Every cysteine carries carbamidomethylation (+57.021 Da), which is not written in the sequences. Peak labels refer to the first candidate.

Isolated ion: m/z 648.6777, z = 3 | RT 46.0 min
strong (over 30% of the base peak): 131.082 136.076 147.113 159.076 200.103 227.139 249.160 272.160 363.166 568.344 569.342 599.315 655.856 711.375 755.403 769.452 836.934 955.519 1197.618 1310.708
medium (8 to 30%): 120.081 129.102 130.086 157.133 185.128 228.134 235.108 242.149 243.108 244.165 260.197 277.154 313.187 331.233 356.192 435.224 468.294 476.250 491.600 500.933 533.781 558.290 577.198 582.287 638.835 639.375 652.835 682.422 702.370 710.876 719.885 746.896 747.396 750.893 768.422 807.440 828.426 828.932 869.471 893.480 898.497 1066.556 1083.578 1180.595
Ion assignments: imm. F at 120.08, y1-H2O at 129.10, y1-NH3 at 130.09, y1 at 147.11, internal AL-CO at 157.13, internal AL at 185.13, internal AQ at 200.10, internal IN at 228.13, internal QI at 242.15, internal NQ at 243.11, y2 at 260.20, internal AQI at 313.19, y3 at 331.23, internal QIN at 356.19, b4 at 435.22, y4 at 468.29, y10-NH3 2+ at 533.78, y5 at 569.34, y11 2+ at 599.32, y12 2+ at 655.86, y6 at 682.42, y13-H2O 2+ at 710.88, y13-NH3 2+ at 711.38, y13 2+ at 719.89, y14-NH3 2+ at 746.90, b7 at 747.40, y14 2+ at 755.40, y7 at 769.45, y15 2+ at 828.93, y8 at 898.50, y9 at 955.52, y10-NH3 at 1066.56, y10 at 1083.58, y11-NH3 at 1180.60, y11 at 1197.62, y12 at 1310.71
Candidate: SSLFAQINQGESITHALK - secure, 99%
Mods: none
Elemental formula: C85H138N24O28
Calculated monoisotopic mass: 1943.0112 Da
Precursor error: +0.0 ppm
Share of listed intensity explained: 56%
Bonds covered: 15 of 17
Neutral mass: 1943.011 Da

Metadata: Organism: Homo sapiens. Proteolysis: trypsin. MS/MS fragmentation: HCD.